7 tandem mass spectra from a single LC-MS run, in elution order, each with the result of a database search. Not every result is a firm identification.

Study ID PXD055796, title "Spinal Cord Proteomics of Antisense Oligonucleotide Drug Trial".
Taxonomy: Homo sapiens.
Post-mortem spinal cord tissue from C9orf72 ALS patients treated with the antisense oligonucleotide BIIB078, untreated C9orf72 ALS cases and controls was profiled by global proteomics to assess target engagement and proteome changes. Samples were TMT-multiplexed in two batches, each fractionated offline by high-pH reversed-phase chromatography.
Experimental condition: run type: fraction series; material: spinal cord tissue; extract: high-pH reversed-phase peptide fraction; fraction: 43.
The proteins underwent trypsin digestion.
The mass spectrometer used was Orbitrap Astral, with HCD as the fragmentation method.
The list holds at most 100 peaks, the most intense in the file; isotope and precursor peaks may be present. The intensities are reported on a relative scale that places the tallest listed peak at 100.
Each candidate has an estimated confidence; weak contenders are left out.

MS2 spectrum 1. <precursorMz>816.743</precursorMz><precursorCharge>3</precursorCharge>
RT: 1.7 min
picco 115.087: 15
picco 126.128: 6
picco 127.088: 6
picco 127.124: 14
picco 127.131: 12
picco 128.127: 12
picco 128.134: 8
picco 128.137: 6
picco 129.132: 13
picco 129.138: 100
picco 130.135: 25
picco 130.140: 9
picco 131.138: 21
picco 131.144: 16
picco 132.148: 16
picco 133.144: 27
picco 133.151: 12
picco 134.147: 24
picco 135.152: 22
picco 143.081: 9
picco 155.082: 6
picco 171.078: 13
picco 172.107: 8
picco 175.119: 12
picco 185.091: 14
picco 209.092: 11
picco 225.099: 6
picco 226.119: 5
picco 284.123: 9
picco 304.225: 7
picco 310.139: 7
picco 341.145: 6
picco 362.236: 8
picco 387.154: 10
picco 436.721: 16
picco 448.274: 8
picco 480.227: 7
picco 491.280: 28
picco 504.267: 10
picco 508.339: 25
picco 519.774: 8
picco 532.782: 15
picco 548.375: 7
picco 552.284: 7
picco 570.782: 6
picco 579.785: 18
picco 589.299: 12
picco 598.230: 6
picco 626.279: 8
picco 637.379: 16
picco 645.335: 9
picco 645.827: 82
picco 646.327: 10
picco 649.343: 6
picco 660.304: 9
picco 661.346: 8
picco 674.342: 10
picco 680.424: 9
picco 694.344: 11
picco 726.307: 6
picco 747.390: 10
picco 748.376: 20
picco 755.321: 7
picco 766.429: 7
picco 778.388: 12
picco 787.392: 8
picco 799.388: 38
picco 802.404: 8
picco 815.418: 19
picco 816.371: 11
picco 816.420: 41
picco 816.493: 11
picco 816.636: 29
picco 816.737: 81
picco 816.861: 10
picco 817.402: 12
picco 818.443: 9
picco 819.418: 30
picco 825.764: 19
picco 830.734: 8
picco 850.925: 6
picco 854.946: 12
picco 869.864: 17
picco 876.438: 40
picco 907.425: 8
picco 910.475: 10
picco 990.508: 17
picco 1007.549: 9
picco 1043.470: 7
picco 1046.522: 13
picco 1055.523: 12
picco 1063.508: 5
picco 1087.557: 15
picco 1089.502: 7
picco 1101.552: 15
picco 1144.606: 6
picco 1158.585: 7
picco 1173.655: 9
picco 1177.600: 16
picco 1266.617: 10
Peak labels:
- y2 +GK[+304.2071], 508.339
- y3 +E, 637.379
- y4 +E, 766.429
- y6 +SG, 910.475
- y7 +P, 1007.549
- y7 2+, 504.267
- y8 2+ +G, 532.782
- y9 +P[+15.9949], 1177.600
- y9 2+, 589.299
- y10 2+ +P[+15.9949], 645.827
- y11 2+ +G, 674.342
- y15 2+, 850.925
- b1 +[+304.2071]-G, 362.236
- b2 +E, 491.280
- b4 +P[+15.9949]G, 661.346
- b5 +S, 748.376
- b6 +A, 819.418
- b7 +G, 876.438
- b9 +PQ, 1101.552
- b10 +G, 1158.585
- y7-NH3, 990.508
- y13-NH3 2+, 778.388
- precursor 3+, 816.737
- internal-GP-CO, 127.088
- internal-P[+15.9949]G-CO, 143.081
- internal-GP, 155.082
- internal-P[+15.9949]G, 171.078
- internal-PS, 185.091
- internal-PQ, 226.119
- internal-GP[+15.9949]P[+15.9949], 284.123
- internal-GP[+15.9949]P[+15.9949]G, 341.145
- reporter, 126.128
- reporter, 127.124
- reporter, 127.131
- reporter, 128.127
- reporter, 128.134
- reporter, 128.137
- reporter, 129.132
- reporter, 129.138
- reporter, 130.135
- reporter, 130.140
- reporter, 131.138
- reporter, 131.144
- reporter, 132.148
- reporter, 133.144
- reporter, 133.151
- reporter, 134.147
- reporter, 135.152
- y10 2+ isotope, 646.327
Peptide: [+304.2071]-GEP[+15.9949]GSAGPQGP[+15.9949]P[+15.9949]GPSGEEGK[+304.2071]
Estimated probability: 70%

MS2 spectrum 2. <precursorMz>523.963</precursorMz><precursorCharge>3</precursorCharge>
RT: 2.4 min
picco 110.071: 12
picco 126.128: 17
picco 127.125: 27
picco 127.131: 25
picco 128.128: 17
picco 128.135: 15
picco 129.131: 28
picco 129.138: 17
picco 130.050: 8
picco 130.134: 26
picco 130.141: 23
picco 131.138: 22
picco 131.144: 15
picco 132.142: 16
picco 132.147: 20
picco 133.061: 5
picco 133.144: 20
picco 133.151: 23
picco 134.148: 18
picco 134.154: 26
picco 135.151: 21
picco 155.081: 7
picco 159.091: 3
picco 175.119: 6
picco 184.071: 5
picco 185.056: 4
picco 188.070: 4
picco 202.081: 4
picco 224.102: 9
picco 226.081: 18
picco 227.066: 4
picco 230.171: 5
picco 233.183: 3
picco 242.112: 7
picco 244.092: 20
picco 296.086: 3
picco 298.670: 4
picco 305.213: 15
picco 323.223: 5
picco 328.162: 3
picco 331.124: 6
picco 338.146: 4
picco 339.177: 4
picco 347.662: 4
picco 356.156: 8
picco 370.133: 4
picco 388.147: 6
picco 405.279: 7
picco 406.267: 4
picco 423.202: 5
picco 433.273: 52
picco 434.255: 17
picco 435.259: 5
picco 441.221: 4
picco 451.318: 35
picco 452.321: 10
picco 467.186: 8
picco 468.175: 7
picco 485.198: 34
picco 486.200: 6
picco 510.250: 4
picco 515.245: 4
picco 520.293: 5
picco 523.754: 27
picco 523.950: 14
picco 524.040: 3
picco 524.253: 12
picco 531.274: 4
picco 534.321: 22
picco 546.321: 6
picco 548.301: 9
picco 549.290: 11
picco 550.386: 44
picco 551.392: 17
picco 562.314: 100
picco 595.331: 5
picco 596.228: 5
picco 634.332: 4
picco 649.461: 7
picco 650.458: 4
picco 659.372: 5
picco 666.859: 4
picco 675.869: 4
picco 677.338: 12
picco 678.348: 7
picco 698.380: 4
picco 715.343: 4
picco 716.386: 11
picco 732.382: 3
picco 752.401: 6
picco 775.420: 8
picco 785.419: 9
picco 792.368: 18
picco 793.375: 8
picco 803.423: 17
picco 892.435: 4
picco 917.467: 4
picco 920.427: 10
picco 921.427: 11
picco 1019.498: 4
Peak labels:
- y1 +K[+304.2071], 451.318
- y2 +V, 550.386
- y3 +V, 649.461
- b1 +[+304.2071]-E, 434.255
- b2 +N, 548.301
- b3 +E, 677.338
- b4 +D, 792.368
- b5 +Q, 920.427
- b6 +V, 1019.498
- b2-NH3, 531.274
- a1, 406.267
- a5, 892.435
- tag ion, 305.213
- reporter, 126.128
- reporter, 127.125
- reporter, 127.131
- reporter, 128.128
- reporter, 128.135
- reporter, 129.131
- reporter, 129.138
- reporter, 130.134
- reporter, 130.141
- reporter, 131.138
- reporter, 131.144
- reporter, 132.142
- reporter, 132.147
- reporter, 133.144
- reporter, 133.151
- reporter, 134.148
- reporter, 134.154
- reporter, 135.151
- b1 isotope, 435.259
- y1 isotope, 452.321
- y2 isotope, 551.392
- b4 isotope, 793.375
- b5 isotope, 921.427
Peptide: [+304.2071]-ENEDQVVK[+304.2071] at M+1
Estimated probability: 99%
Molecular formula: C55[13C]14H115N13[15N]4O23
Protein: 2-hydroxyacyl-CoA lyase 2 (ILVBL, A1L0T0)

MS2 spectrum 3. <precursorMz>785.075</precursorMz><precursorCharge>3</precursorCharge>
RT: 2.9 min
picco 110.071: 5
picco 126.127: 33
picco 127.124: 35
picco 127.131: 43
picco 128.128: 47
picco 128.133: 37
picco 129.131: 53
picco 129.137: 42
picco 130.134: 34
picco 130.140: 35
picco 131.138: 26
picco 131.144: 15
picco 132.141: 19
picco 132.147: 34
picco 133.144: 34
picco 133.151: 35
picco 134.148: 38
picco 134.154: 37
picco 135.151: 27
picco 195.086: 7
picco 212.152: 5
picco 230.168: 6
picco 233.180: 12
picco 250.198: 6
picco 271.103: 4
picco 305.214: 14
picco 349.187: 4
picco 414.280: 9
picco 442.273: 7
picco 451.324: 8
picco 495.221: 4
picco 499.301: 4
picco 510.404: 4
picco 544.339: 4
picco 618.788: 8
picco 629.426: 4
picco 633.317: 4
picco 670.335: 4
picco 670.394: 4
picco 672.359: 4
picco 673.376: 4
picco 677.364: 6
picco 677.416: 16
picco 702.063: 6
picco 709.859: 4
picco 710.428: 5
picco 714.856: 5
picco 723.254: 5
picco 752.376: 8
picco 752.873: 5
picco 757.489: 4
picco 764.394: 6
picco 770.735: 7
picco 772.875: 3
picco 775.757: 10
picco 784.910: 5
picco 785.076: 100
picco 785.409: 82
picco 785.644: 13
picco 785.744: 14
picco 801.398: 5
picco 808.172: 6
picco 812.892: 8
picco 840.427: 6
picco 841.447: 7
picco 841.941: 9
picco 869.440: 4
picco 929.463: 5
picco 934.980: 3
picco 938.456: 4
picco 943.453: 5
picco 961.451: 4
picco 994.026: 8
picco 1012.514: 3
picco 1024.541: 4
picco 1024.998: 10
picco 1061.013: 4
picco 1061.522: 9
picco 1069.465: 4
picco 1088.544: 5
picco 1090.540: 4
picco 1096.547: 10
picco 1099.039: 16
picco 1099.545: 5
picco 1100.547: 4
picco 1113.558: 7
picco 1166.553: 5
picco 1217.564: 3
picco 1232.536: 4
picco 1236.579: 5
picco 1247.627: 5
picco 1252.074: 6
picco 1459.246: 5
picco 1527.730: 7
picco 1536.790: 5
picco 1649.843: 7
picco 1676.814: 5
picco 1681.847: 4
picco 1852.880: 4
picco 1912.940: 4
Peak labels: -
Peptide: unknown

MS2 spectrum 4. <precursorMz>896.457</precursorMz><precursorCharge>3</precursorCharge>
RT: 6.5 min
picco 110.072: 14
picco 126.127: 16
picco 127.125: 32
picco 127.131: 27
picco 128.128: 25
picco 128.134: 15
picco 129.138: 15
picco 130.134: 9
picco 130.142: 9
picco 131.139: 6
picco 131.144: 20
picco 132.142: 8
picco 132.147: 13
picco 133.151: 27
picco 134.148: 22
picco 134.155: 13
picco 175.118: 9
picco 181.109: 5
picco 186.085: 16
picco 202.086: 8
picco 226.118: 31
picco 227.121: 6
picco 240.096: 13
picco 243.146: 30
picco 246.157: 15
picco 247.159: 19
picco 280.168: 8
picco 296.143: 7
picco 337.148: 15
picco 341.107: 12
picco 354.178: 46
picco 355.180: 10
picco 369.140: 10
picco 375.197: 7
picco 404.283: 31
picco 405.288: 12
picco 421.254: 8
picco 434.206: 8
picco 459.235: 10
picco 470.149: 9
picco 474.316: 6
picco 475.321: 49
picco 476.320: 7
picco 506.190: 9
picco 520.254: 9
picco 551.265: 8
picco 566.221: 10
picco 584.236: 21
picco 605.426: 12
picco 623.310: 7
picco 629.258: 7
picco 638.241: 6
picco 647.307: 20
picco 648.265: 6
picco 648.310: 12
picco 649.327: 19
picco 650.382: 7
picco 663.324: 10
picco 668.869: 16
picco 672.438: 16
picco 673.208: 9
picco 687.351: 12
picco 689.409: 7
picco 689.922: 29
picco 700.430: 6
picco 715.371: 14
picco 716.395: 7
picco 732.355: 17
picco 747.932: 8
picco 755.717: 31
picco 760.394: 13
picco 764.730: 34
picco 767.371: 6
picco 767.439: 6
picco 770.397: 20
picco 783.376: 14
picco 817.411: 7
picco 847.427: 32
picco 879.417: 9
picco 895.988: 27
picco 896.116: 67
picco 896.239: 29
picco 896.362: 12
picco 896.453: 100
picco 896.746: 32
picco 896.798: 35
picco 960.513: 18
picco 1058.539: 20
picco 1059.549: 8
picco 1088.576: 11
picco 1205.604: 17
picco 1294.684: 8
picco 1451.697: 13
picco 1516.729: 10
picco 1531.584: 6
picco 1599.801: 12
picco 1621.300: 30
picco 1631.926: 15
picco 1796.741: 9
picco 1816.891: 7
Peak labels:
- y1 +R, 175.118
- y2 +A, 246.157
- y3 +E, 375.197
- y6 +SNA, 647.307
- y7 +I, 760.394
- y8 +S, 847.427
- y9 +I, 960.513
- y10 +Q, 1088.576
- b1 +[+304.2071]-V, 404.283
- b2 +A, 475.321
- b4 +PQ, 700.430
- b7 +QDD, 1058.539
- a4, 672.438
- internal-PQQ, 354.178
- internal-PQQDD, 584.236
- reporter, 126.127
- reporter, 127.125
- reporter, 127.131
- reporter, 128.128
- reporter, 128.134
- reporter, 129.138
- reporter, 130.134
- reporter, 130.142
- reporter, 131.139
- reporter, 131.144
- reporter, 132.142
- reporter, 132.147
- reporter, 133.151
- reporter, 134.148
- reporter, 134.155
- internal-PQQ isotope, 355.180
- b1 isotope, 405.288
- b2 isotope, 476.320
- y6 isotope, 648.310
- b7 isotope, 1059.549
Peptide: [+304.2071]-VAPQQDDLDSPQQISISNAEAR at M+1
Estimated probability: 99%
Molecular formula: C106[13C]7H185N31[15N]2O42
Protein: Laminin subunit alpha-2 (LAMA2, P24043)

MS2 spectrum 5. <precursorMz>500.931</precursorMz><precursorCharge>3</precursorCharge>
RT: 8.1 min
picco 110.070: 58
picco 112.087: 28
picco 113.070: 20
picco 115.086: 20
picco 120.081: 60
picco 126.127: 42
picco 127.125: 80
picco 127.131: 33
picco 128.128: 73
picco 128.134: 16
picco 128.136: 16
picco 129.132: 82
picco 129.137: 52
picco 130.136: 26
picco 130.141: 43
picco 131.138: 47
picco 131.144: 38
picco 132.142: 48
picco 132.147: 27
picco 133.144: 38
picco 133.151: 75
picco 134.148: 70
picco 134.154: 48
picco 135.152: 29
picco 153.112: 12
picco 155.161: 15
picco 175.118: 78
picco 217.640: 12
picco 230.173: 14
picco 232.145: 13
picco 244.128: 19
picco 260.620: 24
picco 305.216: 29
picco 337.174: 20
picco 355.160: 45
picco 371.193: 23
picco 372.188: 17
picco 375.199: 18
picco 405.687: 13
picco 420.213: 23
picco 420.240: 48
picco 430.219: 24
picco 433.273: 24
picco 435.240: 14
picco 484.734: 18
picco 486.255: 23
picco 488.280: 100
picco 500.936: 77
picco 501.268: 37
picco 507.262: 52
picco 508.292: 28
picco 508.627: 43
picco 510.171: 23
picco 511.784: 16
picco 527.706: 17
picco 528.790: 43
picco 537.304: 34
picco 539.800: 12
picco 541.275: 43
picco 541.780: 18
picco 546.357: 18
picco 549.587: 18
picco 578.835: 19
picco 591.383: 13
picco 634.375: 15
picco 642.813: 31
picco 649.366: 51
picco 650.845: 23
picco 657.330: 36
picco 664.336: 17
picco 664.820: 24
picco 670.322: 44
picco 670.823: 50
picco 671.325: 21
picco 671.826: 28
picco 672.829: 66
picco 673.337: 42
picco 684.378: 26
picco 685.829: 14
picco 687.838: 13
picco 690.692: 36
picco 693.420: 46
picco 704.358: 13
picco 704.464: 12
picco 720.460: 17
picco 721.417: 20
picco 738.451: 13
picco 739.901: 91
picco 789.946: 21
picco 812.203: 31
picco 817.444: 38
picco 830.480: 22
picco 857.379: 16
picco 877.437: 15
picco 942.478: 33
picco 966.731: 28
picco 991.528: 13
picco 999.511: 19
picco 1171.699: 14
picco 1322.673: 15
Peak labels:
- y1 +R, 175.118
- y3 +AE, 375.199
- y4 +L, 488.280
- y6 +TD, 704.358
- y7 +L, 817.444
- y8 2+ +E[+21.9819], 484.734
- y9 2+ +L, 541.275
- b1 +[+304.2071]-D, 420.240
- imm R-NH3, 112.087
- reporter, 126.127
- reporter, 127.125
- reporter, 127.131
- reporter, 128.128
- reporter, 128.134
- reporter, 128.136
- reporter, 129.132
- reporter, 129.137
- reporter, 130.136
- reporter, 130.141
- reporter, 131.138
- reporter, 131.144
- reporter, 132.142
- reporter, 132.147
- reporter, 133.144
- reporter, 133.151
- reporter, 134.148
- reporter, 134.154
- reporter, 135.152
- y9 2+ isotope, 541.780
Peptide: [+304.2071]-DLELTDLAER plus a sodium ion in place of a proton (+21.982 Da), site not determined
Estimated probability: 90%
Protein: Neurofascin (NFASC, O94856)

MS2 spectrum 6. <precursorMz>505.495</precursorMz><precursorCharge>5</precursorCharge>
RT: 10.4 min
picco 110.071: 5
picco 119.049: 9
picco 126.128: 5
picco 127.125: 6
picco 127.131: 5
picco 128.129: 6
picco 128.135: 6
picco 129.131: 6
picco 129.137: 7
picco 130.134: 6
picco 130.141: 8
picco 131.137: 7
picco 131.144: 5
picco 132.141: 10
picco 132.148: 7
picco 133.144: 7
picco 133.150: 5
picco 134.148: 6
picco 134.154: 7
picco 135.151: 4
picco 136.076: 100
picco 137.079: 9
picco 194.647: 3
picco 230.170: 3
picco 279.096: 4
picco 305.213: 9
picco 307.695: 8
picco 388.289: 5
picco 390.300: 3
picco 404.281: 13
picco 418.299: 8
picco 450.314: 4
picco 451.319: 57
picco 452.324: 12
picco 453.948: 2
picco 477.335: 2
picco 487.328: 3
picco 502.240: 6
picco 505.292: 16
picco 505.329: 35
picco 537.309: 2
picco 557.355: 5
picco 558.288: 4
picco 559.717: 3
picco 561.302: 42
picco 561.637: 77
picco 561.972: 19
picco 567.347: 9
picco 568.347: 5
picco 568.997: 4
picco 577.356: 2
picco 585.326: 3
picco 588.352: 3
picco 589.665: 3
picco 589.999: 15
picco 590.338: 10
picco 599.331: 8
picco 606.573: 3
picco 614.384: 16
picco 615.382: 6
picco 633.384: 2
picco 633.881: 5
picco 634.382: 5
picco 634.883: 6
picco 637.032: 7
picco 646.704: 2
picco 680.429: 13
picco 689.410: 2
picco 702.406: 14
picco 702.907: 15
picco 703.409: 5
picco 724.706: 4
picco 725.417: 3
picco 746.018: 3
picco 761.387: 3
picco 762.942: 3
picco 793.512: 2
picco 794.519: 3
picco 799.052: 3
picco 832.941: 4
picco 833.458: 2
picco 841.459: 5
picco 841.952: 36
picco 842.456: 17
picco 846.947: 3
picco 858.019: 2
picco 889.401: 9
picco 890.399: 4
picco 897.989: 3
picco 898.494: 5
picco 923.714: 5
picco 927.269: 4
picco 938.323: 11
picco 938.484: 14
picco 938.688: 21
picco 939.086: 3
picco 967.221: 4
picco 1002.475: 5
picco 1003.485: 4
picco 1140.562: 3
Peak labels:
- y1 +K[+304.2071], 451.319
- y2 +Y, 614.384
- y2 2+, 307.695
- b1 +[+304.2071]-V, 404.281
- b2 +Y, 567.347
- b3 +L, 680.429
- b4 +L, 793.512
- b8 2+, 633.881
- b9 2+ +H, 702.406
- b11 2+ +YD, 841.459
- b11 3+, 561.302
- b12 2+ +I, 897.989
- b11-NH3 2+, 832.941
- internal-YD, 279.096
- imm H, 110.071
- imm Y, 136.076
- tag ion, 305.213
- reporter, 126.128
- reporter, 127.125
- reporter, 127.131
- reporter, 128.129
- reporter, 128.135
- reporter, 129.131
- reporter, 129.137
- reporter, 130.134
- reporter, 130.141
- reporter, 131.137
- reporter, 131.144
- reporter, 132.141
- reporter, 132.148
- reporter, 133.144
- reporter, 133.150
- reporter, 134.148
- reporter, 134.154
- reporter, 135.151
- imm Y isotope, 137.079
- y1 isotope, 452.324
- b11 3+ isotope, 561.637
- b11 3+ 2nd isotope, 561.972
- b2 isotope, 568.347
- y2 isotope, 615.382
- b8 2+ isotope, 634.382
- b8 2+ 2nd isotope, 634.883
- b9 2+ isotope, 702.907
- b9 2+ 2nd isotope, 703.409
- b4 isotope, 794.519
- b12 2+ isotope, 898.494
Peptide: [+304.2071]-VYLLYRPGHYDILYK[+304.2071] at M+2
Estimated probability: 99%
Molecular formula: C110[13C]14H187N23[15N]4O28
Protein: Ubiquitin thioesterase OTUB1 (OTUB1, Q96FW1)

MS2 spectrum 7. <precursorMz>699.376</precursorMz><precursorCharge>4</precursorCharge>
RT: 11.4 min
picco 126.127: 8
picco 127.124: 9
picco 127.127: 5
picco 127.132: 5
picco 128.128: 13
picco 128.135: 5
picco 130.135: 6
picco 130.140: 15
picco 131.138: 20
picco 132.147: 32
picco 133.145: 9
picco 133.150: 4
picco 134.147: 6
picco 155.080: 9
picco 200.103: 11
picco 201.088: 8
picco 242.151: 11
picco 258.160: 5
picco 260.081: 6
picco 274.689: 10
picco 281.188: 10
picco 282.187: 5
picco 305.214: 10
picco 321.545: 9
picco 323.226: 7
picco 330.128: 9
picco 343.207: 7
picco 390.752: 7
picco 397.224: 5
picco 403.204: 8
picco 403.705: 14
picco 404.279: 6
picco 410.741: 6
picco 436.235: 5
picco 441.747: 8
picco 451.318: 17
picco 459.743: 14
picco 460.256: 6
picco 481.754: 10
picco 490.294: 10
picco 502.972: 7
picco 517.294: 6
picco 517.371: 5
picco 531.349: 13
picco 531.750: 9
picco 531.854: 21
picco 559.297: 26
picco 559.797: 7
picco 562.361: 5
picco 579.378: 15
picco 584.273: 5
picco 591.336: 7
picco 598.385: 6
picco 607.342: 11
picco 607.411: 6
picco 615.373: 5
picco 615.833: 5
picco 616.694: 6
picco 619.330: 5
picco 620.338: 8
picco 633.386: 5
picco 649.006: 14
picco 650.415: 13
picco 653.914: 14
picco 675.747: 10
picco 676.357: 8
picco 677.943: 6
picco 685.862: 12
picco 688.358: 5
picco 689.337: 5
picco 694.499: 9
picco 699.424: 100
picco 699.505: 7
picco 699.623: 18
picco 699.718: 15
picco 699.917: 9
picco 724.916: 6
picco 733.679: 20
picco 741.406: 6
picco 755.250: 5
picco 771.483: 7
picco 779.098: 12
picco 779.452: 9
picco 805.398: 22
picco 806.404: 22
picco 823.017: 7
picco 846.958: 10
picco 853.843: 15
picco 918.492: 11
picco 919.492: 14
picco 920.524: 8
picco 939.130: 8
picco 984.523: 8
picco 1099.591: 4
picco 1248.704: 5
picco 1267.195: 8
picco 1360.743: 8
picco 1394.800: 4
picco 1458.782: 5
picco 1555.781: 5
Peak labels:
- y1 +K[+304.2071], 451.318
- y2 +Q, 579.378
- y3 +A, 650.415
- y4 +E, 779.452
- b3 +[+304.2071]-GGA, 490.294
- b4 +E, 619.330
- b5 +G, 676.357
- b6 +E, 805.398
- b7 +L, 918.492
- b12, 1458.782
- y3-NH3, 633.386
- y6-NH3 2+, 481.754
- b11-NH3 2+, 685.862
- tag ion, 305.214
- reporter, 126.127
- reporter, 127.124
- reporter, 127.127
- reporter, 127.132
- reporter, 128.128
- reporter, 128.135
- reporter, 130.135
- reporter, 130.140
- reporter, 131.138
- reporter, 132.147
- reporter, 133.145
- reporter, 133.150
- reporter, 134.147
- b4 isotope, 620.338
- b6 isotope, 806.404
- b7 isotope, 919.492
Peptide: [+304.2071]-GGAEGELQ[+0.9840]ALRARAEEAEAQK[+304.2071] at M+1
Estimated probability: 55%
Next best: [+304.2071]-GGAEGELQALRARAEEAEAQK[+304.2071] at M+2, 30%
Deamidation and a 13C precursor both add about 1 Da.
Protein: Plectin (PLEC, Q15149)